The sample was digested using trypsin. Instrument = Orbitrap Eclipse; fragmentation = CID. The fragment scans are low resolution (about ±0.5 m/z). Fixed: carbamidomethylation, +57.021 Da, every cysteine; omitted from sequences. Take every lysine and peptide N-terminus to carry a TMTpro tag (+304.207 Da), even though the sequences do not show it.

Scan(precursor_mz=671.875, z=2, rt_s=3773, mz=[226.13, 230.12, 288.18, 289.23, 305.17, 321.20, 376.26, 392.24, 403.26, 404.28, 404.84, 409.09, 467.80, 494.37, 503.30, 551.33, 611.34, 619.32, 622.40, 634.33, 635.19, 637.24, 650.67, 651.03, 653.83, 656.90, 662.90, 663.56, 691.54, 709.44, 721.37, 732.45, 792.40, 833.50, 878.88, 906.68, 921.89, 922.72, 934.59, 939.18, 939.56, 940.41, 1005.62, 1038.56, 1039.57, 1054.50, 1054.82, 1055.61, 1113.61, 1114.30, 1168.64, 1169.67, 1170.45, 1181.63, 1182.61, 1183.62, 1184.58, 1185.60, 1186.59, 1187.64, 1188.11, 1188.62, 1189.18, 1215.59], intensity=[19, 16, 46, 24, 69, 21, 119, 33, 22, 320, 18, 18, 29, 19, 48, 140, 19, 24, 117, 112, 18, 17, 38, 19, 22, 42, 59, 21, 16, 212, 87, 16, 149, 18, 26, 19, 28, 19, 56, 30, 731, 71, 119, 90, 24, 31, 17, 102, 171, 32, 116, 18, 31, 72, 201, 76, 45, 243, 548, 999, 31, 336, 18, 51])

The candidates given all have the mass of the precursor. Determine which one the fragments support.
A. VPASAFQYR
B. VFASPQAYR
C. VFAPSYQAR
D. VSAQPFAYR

B

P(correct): 99%
Matched peaks: y2-NH3+ (321.20), a1+ (376.26), y3-NH3+ (392.24), b1+ (404.28), b2+ (551.33), b3+ (622.40), y5+ (634.33), y5+ isotope (635.19), precursor-H2O++ (662.90), b4+ (709.44), y6+ (721.37), y7+ (792.40), b6+ (934.59), y8+ (939.56), y8+ isotope (940.41), b7+ (1005.62), b8+ (1168.64), b8+ isotope (1169.67)